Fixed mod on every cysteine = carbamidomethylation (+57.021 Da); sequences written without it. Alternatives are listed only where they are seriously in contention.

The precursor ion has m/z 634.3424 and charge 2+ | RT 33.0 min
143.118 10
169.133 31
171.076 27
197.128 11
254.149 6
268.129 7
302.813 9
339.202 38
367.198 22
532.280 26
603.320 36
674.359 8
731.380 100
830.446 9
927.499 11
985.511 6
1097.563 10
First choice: QLPPSAATVNNR
Confidence: probable
Modifications: none | Formula: C53H90N18O18 | Error: +1.7 ppm | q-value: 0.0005 | Source protein: Spermatogenesis-associated protein 20 (SPATA20, Q8TB22) | Taxon: Homo sapiens | Measured neutral mass: 1266.670 Da | Residues whose order the peaks leave open: Q1-P3, P4-A6, T8-R12
Peak annotations: b3 339.202 | y5 603.320 | y6 674.359

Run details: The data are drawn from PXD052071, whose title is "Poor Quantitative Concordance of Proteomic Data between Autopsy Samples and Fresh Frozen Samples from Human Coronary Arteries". The specimen is from Homo sapiens. Sample conditions: material: left anterior descending coronary artery, proximal segment. Digestion of the proteins employed trypsin. Fragment spectra were generated by HCD and measured on Q Exactive HF.